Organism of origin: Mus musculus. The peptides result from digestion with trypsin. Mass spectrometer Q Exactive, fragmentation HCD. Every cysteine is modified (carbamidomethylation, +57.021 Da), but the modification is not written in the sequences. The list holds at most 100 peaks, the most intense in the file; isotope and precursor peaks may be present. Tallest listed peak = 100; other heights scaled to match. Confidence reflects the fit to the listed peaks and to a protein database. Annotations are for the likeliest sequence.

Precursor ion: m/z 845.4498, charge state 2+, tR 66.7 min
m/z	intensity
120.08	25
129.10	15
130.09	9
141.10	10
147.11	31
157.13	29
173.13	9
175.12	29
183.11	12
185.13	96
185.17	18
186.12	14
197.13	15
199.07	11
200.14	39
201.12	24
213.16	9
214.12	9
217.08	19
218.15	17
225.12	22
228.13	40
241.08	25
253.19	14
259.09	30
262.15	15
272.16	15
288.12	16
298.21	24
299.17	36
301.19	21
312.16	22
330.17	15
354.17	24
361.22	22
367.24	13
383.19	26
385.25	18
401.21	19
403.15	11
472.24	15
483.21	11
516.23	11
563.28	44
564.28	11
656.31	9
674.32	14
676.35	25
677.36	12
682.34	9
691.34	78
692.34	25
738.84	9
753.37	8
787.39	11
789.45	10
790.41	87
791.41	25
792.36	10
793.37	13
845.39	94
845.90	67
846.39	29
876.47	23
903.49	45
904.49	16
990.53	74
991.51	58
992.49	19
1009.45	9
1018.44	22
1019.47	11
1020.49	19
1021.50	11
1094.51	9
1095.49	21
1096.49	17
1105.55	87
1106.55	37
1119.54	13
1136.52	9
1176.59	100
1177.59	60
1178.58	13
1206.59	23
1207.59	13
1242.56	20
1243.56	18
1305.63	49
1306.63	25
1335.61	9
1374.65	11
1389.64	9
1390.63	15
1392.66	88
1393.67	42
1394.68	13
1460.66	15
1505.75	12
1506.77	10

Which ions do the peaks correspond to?
175.12 y1+ +R, 262.15 y2+ +S, 361.22 y3+ +V, 563.28 y5+ +SD, 691.34 y6+ +Q, 790.41 y7+ +V, 903.49 y8+ +L, 990.53 y9+ +S, 1105.55 y10+ +D, 1176.59 y11+ +A, 1305.63 y12+ +E, 1392.66 y13+ +S, 1505.75 y14+ +L, 753.37 y14++, 185.13 b2+ +LA, 298.21 b3+ +L, 385.25 b4+ +S, 787.39 b8+, 674.32 y6-NH3+, 1374.65 y13-H2O+, 367.24 b4-H2O+, 682.34 b7-H2O+, 157.13 a2+, 173.13 internal LS-CO, 183.11 internal LS-H2O, 185.17 internal LV-CO, 199.07 internal SE-H2O, 200.14 internal VQ-CO, 201.12 internal LS, 213.16 internal LV, 217.08 internal SE, 228.13 internal VQ, 272.16 internal ALS, 288.12 internal SEA, 312.16 internal LSE-H2O, 330.17 internal LSE, 401.21 internal ALSE, 403.15 internal SEAD, 564.28 y5+ M+1, 692.34 y6+ M+1, 791.41 y7+ M+1, 904.49 y8+ M+1, 1106.55 y10+ M+1, 1177.59 y11+ M+1, 1306.63 y12+ M+1, 1393.67 y13+ M+1

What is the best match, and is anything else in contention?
{"LALSEADSLVQSDVSR": "90%"}

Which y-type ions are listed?
y1, y2, y3, y5, y6, y7, y8, y9, y10, y11, y12, y13 and y14.

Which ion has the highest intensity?
m/z 1176.59 is due to y11+, that is, the last 11 residues (ADSLVQSDVSR), charge 1+.

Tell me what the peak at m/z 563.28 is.
It is y5+ at m/z 563.28: the last 5 residues (SDVSR), charge 1+.

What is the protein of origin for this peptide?
Mitochondrial import inner membrane translocase subunit Tim29 (Timm29, Q8BGX2), residues 251 to 266.